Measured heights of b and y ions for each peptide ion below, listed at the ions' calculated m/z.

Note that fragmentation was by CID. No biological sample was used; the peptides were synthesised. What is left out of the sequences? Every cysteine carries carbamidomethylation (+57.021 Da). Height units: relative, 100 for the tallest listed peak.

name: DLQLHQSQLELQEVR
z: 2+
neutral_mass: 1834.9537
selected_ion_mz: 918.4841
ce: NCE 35
274.187, 11 [y(2)]
357.177, 18 [b(3)]
403.230, 9 [y(3)]
470.261, 14 [b(4)]
475.738, 2 [b(8)++]
507.783, 4 [y(8)++]
531.289, 21 [y(4)]
532.280, 8 [b(9)++]
596.801, 2 [b(10)++]
607.320, 25 [b(5)]
615.328, 7 [y(10)++]
644.373, 31 [y(5)]
653.344, 7 [b(11)++]
683.857, 36 [y(11)++]
717.373, 7 [b(12)++]
735.378, 43 [b(6)]
740.399, 14 [y(12)++]
773.415, 27 [y(6)]
781.894, 8 [b(13)++]
804.429, 22 [y(13)++]
822.410, 14 [b(7)]
831.428, 7 [b(14)++]
860.971, 76 [y(14)++]
886.499, 100 [y(7)]
950.469, 10 [b(8)]
1014.558, 20 [y(8)]
1063.553, 9 [b(9)]
1101.590, 89 [y(9)]
1192.596, 30 [b(10)]
1229.648, 72 [y(10)]
1305.680, 18 [b(11)]
1366.707, 58 [y(11)]
1433.738, 6 [b(12)]
1479.791, 8 [y(12)]
1562.781, 10 [b(13)]
1661.849, 12 [b(14)]

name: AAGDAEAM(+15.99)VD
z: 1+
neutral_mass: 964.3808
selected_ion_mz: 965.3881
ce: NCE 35
380.149, 2 [y(3)]
451.186, 4 [y(4)]
515.210, 8 [b(6)]
580.228, 5 [y(5)]
586.247, 12 [b(7)]
651.265, 8 [y(6)]
733.282, 28 [b(8)]
823.314, 11 [y(8)]
832.351, 100 [b(9)]
894.351, 3 [y(9)]

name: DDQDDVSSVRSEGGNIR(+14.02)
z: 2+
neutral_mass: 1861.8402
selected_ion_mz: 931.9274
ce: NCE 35
473.283, 1 [y(4)]
474.147, 1 [b(4)]
501.278, 2 [y(9)++]
530.305, 18 [y(5)]
544.794, 2 [y(10)++]
588.310, 5 [y(11)++]
589.174, 2 [b(5)]
637.844, 91 [y(12)++]
659.347, 4 [y(6)]
688.242, 3 [b(6)]
695.789, 74 [b(13)++]
746.379, 11 [y(7)]
752.871, 3 [y(14)++]
816.900, 100 [y(15)++]
837.864, 2 [b(16)++]
874.414, 96 [y(16)++]
902.480, 2 [y(8)]
1088.581, 1 [y(10)]
1117.476, 5 [b(10)]
1204.508, 2 [b(11)]
1333.550, 14 [b(12)]
1390.572, 1 [b(13)]
1561.636, 2 [b(15)]
1674.720, 5 [b(16)]

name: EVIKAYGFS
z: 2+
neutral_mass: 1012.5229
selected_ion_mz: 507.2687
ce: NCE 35
229.118, 20 [b(2)]
235.652, 4 [b(4)++]
253.118, 20 [y(2)]
310.140, 64 [y(3)]
342.202, 6 [b(3)]
393.213, 34 [y(7)++]
454.747, 42 [b(8)++]
470.297, 2 [b(4)]
473.203, 48 [y(4)]
541.334, 4 [b(5)]
544.240, 38 [y(5)]
672.335, 100 [y(6)]
704.398, 20 [b(6)]
761.419, 8 [b(7)]
785.419, 62 [y(7)]
908.488, 30 [b(8)]

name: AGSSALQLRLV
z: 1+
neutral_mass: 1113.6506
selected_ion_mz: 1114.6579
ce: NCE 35
374.167, 2 [b(5)]
387.271, 4 [y(3)]
487.251, 6 [b(6)]
500.355, 6 [y(4)]
615.310, 9 [b(7)]
628.414, 5 [y(5)]
728.394, 13 [b(8)]
741.498, 7 [y(6)]
812.535, 11 [y(7)]
884.495, 100 [b(9)]
899.567, 10 [y(8)]
986.599, 11 [y(9)]
997.579, 72 [b(10)]
1043.621, 2 [y(10)]

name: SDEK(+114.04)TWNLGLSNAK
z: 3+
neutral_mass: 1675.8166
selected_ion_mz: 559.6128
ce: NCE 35
203.066, 4 [b(2)]
287.627, 3 [b(4)++]
332.193, 6 [y(3)]
351.711, 8 [y(7)++]
408.732, 6 [y(8)++]
419.225, 23 [y(4)]
431.190, 8 [b(6)++]
488.212, 10 [b(7)++]
501.772, 12 [y(9)++]
532.309, 24 [y(5)]
544.754, 39 [b(8)++]
552.296, 4 [y(10)++]
573.265, 3 [b(9)++]
574.247, 7 [b(4)]
589.330, 100 [y(6)]
629.807, 8 [b(10)++]
673.365, 17 [y(11)++]
675.294, 6 [b(5)]
702.414, 19 [y(7)]
730.344, 5 [b(12)++]
737.886, 16 [y(12)++]
765.863, 1 [b(13)++]
795.400, 2 [y(13)++]
816.457, 9 [y(8)]
861.374, 7 [b(6)]
975.417, 6 [b(7)]

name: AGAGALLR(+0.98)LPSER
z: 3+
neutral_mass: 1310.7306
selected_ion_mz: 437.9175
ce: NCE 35
175.119, 6 [y(1)]
200.103, 1 [b(3)]
244.627, 35 [y(4)++]
257.124, 2 [b(4)]
301.169, 8 [y(5)++]
304.162, 1 [y(2)]
328.162, 15 [b(5)]
356.211, 11 [b(8)++]
379.711, 17 [y(6)++]
391.194, 8 [y(3)]
412.753, 64 [b(9)++]
488.246, 100 [y(4)]
492.795, 11 [y(8)++]
528.314, 5 [y(9)++]
554.330, 12 [b(7)]
556.825, 10 [y(10)++]
592.343, 8 [y(11)++]
601.330, 34 [y(5)]
620.854, 2 [y(12)++]
711.415, 36 [b(8)]
758.416, 2 [y(6)]
824.499, 11 [b(9)]

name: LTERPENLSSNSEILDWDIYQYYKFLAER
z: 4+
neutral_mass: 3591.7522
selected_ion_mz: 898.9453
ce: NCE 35
420.714, 2 [b(7)++]
463.758, 4 [y(7)++]
477.256, 8 [b(8)++]
498.598, 1 [y(11)+++]
500.283, 4 [b(4)]
520.772, 6 [b(9)++]
545.290, 1 [y(8)++]
564.288, 3 [b(10)++]
609.319, 2 [y(9)++]
621.310, 6 [b(11)++]
635.351, 2 [y(5)]
664.826, 15 [b(12)++]
690.851, 5 [y(10)++]
712.698, 7 [y(16)+++]
726.378, 3 [b(6)]
729.347, 23 [b(13)++]
747.393, 9 [y(11)++]
763.446, 4 [y(6)]
785.889, 24 [b(14)++]
804.906, 14 [y(12)++]
822.737, 2 [y(19)+++]
840.421, 9 [b(7)]
842.431, 15 [b(15)++]
851.748, 2 [y(20)+++]
880.759, 4 [y(21)+++]
926.509, 2 [y(7)]
953.505, 14 [b(8)]
955.460, 68 [y(14)++]
956.468, 26 [y(23)+++]
992.984, 4 [b(17)++]
1012.002, 100 [y(15)++]
1040.537, 9 [b(9)]
1050.498, 2 [b(18)++]
1068.544, 65 [y(16)++]
1083.867, 1 [y(26)+++]
1089.573, 3 [y(8)]
1107.040, 1 [b(19)++]
1126.881, 5 [y(27)+++]
1127.569, 13 [b(10)]
1133.065, 29 [y(17)++]
1176.581, 23 [y(18)++]
1217.631, 2 [y(9)]
1233.602, 15 [y(19)++]
1241.612, 2 [b(11)]
1277.118, 14 [y(20)++]
1320.635, 8 [y(21)++]
1328.644, 1 [b(12)]
1457.687, 2 [b(13)]

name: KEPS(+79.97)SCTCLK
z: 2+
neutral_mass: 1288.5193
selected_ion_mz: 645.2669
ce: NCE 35
258.145, 26 [b(2)]
260.197, 6 [y(2)]
305.118, 3 [b(5)++]
341.157, 3 [y(5)++]
355.198, 10 [b(3)]
420.228, 16 [y(3)]
435.657, 1 [b(7)++]
468.172, 10 [y(7)++]
515.672, 11 [b(8)++]
516.698, 31 [y(8)++]
521.275, 16 [y(4)]
572.214, 11 [b(9)++]
581.219, 76 [y(9)++]
609.228, 19 [b(5)]
681.306, 25 [y(5)]
768.338, 3 [y(6)]
769.259, 2 [b(6)]
870.306, 2 [b(7)]
935.336, 31 [y(7)]
1030.337, 9 [b(8)]
1032.389, 100 [y(8)]
1143.421, 27 [b(9)]
1161.432, 2 [y(9)]

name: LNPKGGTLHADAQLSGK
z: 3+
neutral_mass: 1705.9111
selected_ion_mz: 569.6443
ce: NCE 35
228.134, 8 [b(2)]
291.166, 2 [y(3)]
404.250, 1 [y(4)]
459.761, 10 [b(9)++]
463.738, 10 [y(9)++]
495.280, 5 [b(10)++]
532.309, 13 [y(5)]
552.793, 4 [b(11)++]
599.315, 1 [y(12)++]
603.346, 4 [y(6)]
627.826, 12 [y(13)++]
652.341, 2 [b(13)++]
691.873, 5 [y(14)++]
708.883, 1 [b(14)++]
718.373, 9 [y(7)]
740.399, 100 [y(15)++]
752.399, 2 [b(15)++]
781.457, 5 [b(8)]
789.410, 18 [y(8)]
797.421, 1 [y(16)++]
926.469, 2 [y(9)]

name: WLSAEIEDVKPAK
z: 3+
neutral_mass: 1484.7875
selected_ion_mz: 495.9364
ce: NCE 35
271.687, 25 [y(5)++]
300.171, 14 [b(2)]
315.203, 4 [y(3)]
329.200, 3 [y(6)++]
387.203, 2 [b(3)]
393.721, 3 [y(7)++]
443.298, 2 [y(4)]
450.263, 11 [y(8)++]
514.785, 4 [y(9)++]
542.366, 3 [y(5)]
550.303, 15 [y(10)++]
593.819, 100 [y(11)++]
650.361, 16 [y(12)++]
657.393, 6 [y(6)]
670.348, 2 [b(12)++]
786.436, 2 [y(7)]

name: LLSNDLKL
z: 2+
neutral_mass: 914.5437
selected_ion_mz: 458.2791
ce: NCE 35
227.175, 27 [b(2)]
260.197, 5 [y(2)]
314.207, 2 [b(3)]
345.195, 2 [y(6)++]
373.281, 10 [y(3)]
392.732, 10 [b(7)++]
401.737, 3 [y(7)++]
488.308, 1 [y(4)]
543.277, 8 [b(5)]
602.351, 4 [y(5)]
656.361, 6 [b(6)]
689.383, 100 [y(6)]
784.456, 12 [b(7)]
802.467, 6 [y(7)]